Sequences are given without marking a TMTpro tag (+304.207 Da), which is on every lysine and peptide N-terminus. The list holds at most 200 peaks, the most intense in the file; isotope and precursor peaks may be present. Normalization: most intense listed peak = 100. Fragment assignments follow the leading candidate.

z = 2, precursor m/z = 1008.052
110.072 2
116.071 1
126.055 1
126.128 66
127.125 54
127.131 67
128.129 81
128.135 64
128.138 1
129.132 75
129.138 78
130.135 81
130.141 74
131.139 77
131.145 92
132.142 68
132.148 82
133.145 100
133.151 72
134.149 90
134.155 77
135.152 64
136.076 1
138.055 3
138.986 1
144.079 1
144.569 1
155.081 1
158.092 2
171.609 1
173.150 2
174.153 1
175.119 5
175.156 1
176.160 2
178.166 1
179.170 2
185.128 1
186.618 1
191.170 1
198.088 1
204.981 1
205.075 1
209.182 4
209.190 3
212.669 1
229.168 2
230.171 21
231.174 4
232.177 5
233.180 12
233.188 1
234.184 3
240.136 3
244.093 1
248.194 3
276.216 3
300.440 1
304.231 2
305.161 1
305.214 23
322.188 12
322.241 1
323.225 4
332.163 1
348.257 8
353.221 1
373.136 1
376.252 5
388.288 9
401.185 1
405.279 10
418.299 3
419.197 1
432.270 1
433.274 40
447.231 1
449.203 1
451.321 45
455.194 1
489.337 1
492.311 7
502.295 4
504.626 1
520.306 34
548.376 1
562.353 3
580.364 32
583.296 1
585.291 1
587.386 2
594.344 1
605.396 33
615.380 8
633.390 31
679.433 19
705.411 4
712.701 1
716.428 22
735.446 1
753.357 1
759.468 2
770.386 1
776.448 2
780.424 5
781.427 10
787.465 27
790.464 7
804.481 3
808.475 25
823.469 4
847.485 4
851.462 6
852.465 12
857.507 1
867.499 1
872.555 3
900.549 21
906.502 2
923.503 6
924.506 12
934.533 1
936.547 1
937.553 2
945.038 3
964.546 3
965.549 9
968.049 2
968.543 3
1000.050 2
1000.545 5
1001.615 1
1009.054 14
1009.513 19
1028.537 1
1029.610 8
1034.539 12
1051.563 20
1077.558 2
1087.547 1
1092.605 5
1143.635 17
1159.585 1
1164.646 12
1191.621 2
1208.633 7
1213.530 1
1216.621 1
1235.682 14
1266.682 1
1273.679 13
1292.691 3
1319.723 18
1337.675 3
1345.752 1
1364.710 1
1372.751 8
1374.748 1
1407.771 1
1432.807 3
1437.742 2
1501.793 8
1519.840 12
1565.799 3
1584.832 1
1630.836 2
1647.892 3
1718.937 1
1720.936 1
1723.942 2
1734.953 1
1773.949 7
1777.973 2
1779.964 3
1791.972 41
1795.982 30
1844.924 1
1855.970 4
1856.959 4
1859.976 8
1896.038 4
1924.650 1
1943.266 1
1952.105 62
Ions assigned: 451.321 [y1]; 580.364 [y2]; 679.433 [y3]; 808.475 [y4]; 923.503 [y5]; 1051.563 [y6]; 1164.646 [y7]; 1235.682 [y8]; 433.274 [b1]; 520.306 [b2]; 633.390 [b3]; 780.424 [b4]; 851.462 [b5]; 964.546 [b6]; 1092.605 [b7]; 562.353 [y2-H2O]; 790.464 [y4-H2O]; 1034.539 [y6-NH3]; 1364.710 [y9-H2O]; 1565.799 [y11-NH3]; 502.295 [b2-H2O]; 615.380 [b3-H2O]; 716.428 [b4-CH4SO]; 787.465 [b5-CH4SO]; 900.549 [b6-CH4SO]; 1143.635 [b8-CH4SO]; 405.279 [a1]; 492.311 [a2]; 605.396 [a3]; 823.469 [a5]; 936.547 [a6]; 185.128 [int. AI]; 244.093 [int. QN[Deamidated]]; 332.163 [int. IM[Oxidation]A]; 373.136 [int. QN[Deamidated]E]; 419.197 [int. SIM[Oxidation]A]; 305.214 [tag ion]; 126.128 [reporter]; 127.125 [reporter]; 127.131 [reporter]; 128.129 [reporter]; 128.135 [reporter]; 128.138 [reporter]; 129.132 [reporter]; 129.138 [reporter]; 130.135 [reporter]; 130.141 [reporter]; 131.139 [reporter]; 131.145 [reporter]; 132.142 [reporter]; 132.148 [reporter]; 133.145 [reporter]; 133.151 [reporter]; 134.149 [reporter]; 134.155 [reporter]; 135.152 [reporter]
Leading candidate: QSIM[Oxidation]AIQN[Deamidated]EVEK [confident, 99%]
PTMs: oxidation on M4 and deamidation on N8 | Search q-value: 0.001 | Organism: Homo sapiens

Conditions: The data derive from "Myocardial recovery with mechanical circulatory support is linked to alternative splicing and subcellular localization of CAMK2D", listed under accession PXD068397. Sample species: Homo sapiens. Proteolytic enzyme: trypsin. Instrument | Q Exactive HF-X. Fragment m/z values are singly charged equivalents where a charge could be assigned, and as recorded otherwise.